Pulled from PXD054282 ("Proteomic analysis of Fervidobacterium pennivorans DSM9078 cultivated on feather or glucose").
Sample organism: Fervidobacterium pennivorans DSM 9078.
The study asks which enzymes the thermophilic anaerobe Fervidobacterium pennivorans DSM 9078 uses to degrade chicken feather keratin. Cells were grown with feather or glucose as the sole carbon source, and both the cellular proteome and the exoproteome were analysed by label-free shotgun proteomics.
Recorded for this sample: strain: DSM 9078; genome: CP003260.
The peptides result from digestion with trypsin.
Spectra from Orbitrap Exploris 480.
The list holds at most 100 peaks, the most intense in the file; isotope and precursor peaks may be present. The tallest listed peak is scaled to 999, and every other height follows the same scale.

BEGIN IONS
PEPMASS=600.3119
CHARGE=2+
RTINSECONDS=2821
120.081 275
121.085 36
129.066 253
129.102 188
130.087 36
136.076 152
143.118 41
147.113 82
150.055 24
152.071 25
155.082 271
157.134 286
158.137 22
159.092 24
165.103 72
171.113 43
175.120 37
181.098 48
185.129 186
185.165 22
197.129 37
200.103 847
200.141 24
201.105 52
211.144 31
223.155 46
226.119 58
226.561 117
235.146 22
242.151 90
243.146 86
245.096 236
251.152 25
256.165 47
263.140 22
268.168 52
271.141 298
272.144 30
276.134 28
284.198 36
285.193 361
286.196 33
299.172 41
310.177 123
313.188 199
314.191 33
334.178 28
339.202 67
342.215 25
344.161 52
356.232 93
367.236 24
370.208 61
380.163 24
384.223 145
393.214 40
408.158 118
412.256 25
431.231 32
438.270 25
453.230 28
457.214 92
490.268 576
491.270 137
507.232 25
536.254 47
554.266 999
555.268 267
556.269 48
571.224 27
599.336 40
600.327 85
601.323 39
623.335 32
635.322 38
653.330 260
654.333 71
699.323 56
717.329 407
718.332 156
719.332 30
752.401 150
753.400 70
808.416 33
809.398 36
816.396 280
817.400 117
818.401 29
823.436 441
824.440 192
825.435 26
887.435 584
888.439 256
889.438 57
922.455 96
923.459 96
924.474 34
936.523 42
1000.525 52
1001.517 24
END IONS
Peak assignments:
  554.266 y(4)
  200.103 b(3)
  887.435 y(7)
  490.268 y(4)-CH4SO
  823.436 y(7)-CH4SO
  717.329 y(5)
  285.193 a(4)
  157.134 int. AI-CO
  816.396 y(6)
  555.268 y(4) 13C
  653.330 y(5)-CH4SO
  888.439 y(7) 13C
  129.066 b(2)
  245.096 int. PM(ox)
  313.188 b(4)
  824.440 y(7)-CH4SO 13C
  129.102 y(1)-H2O
  185.129 int. AI
  718.332 y(5) 13C
  136.076 immonium Y
  752.401 y(6)-CH4SO
  384.223 b(5)
  491.270 y(4)-CH4SO 13C
  310.177 y(2)
  408.158 int. YPM(ox)
  817.400 y(6) 13C
  356.232 a(5)
  457.214 y(3)
  242.151 int. GAI
  147.113 y(1)
  654.333 y(5)-CH4SO 13C
  753.400 y(6)-CH4SO 13C
  889.438 y(7) 13C2
  201.105 b(3) 13C
  1000.525 y(8)
  556.269 y(4) 13C2
  256.165 int. AIA
  536.254 y(4)-H2O
  171.113 int. AV
  936.523 y(8)-CH4SO
  143.118 int. AV-CO
  393.214 y(3)-CH4SO
  284.198 int. IAV
  130.087 y(1)-NH3
  286.196 a(4) 13C
  314.191 b(4) 13C
  431.231 int. AVYP
  719.332 y(5) 13C2
  818.401 y(6) 13C2
  334.178 int. AVY
  571.224 int. YPM(ox)Y
  507.232 int. VYPM(ox)
  235.146 int. VY-CO
  263.140 int. VY
  158.137 int. AI-CO 13C
Best candidate: AGAIAVYPM(ox)YK
Match probability: 0.99
PTMs: oxidation on M9
Chemical formula: C56H86N12O15S
Theoretical neutral mass: 1198.6056 Da
Matched intensity: 78%
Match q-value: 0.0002